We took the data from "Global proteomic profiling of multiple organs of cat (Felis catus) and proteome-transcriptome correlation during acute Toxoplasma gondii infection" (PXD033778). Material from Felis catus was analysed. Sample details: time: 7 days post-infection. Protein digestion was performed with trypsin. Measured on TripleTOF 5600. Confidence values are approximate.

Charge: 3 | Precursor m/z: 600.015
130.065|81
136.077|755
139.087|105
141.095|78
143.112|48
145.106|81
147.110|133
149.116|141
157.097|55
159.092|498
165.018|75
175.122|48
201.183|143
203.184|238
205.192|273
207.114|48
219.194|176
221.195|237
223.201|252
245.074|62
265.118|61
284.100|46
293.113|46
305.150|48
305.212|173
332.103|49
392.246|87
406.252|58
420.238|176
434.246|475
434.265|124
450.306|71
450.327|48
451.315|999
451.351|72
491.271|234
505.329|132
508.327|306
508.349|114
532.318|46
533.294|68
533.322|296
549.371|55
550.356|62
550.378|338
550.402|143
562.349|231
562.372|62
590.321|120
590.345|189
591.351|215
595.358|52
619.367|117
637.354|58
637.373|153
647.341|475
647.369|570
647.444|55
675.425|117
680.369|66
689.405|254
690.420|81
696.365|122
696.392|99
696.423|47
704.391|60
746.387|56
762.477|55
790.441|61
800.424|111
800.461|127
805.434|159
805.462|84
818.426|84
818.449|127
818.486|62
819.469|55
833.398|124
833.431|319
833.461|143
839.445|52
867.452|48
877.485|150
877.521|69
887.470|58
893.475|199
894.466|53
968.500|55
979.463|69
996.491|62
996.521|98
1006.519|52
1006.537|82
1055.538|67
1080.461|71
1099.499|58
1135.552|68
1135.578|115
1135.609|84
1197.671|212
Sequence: (+304.21)-SLGLSDEEIVK(+304.21) (99%)
PTMs: an iTRAQ 8-plex tag on the N-terminus and an iTRAQ 8-plex tag on K11 | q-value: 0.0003 | Protein match: leucine--tRNA ligase (LARS1, A0ABI7Y1U2) | Protein's organism: Felis catus | Neutral mass: 1797.023 Da | Order not fixed by the main ion series: none
What each peak is: y(1) at 451.315, y(9)(2+) at 647.369, y(2) at 550.378, b(3) at 562.349, cleaved tag at 305.212, b(6) at 877.485, b(2) at 505.329, b(4) at 675.425, b(8) at 1135.578, b(1) at 392.246, b(7) at 1006.537, b(5) at 762.477